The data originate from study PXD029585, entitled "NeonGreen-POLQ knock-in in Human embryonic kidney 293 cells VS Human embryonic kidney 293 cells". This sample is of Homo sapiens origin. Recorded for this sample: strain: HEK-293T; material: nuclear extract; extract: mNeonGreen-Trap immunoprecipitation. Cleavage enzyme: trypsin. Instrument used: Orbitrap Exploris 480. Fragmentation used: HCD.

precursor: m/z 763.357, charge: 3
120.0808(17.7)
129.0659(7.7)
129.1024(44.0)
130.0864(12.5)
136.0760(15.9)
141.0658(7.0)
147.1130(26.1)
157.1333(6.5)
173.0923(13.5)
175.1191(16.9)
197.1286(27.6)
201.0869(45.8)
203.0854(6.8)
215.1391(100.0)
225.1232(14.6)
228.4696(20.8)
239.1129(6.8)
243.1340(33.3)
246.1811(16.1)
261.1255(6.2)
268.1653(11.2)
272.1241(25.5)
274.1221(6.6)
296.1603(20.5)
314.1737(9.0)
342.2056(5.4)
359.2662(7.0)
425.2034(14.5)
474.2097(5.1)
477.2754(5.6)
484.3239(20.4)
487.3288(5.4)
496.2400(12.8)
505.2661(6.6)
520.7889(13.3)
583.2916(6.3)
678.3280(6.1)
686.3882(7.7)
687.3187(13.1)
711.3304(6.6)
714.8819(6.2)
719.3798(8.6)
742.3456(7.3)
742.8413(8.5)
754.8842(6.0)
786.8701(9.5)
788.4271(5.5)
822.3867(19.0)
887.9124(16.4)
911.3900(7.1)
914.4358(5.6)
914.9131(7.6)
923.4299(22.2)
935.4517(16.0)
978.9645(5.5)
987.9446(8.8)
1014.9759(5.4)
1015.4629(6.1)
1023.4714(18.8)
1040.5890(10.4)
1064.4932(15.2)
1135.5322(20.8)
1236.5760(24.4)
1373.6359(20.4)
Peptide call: ELAEAMAAQHTAESECEQLVK [0.99]
Calculated mass: 2287.0460 Da
Intensity explained: 71%
Bonds covered: 16 of 20
Source protein: Nuclear mitotic apparatus protein 1 (NUMA1, Q14980)
Position in protein: 788-808
Taxon: Homo sapiens
Precursor neutral mass: 2287.049 Da
Ion assignments: 215.1391 [a2]; 201.0869 [AE internal]; 129.1024 [y1-H2O]; 243.1340 [b2]; 147.1130 [y1]; 272.1241 [AEA internal]; 1236.5760 [y11]; 923.4299 [y17++]; 1135.5322 [y10]; 296.1603 [b3-H2O]; 1373.6359 [y12]; 822.3867 [y15++]; 1023.4714 [y19++]; 887.9124 [y16++]; 246.1811 [y2]; 935.4517 [y8]; 1064.4932 [y9]; 225.1232 [b2-H2O]; 425.2034 [b4-H2O]; 173.0923 [TA internal]; 687.3187 [y12++]; 496.2400 [b5-H2O]; 130.0864 [y1-NH3]; 786.8701 [y14++]; 314.1737 [b3]; 987.9446 [y18++]; 719.3798 [y6]; 742.8413 [y13-NH3++]; 914.9131 [y17-NH3++]; 742.3456 [y13-H2O++]; 359.2662 [y3]; 203.0854 [AM internal]; 239.1129 [HT internal]; 274.1221 [AMA internal]; 914.4358 [y17-H2O++]; 487.3288 [y4]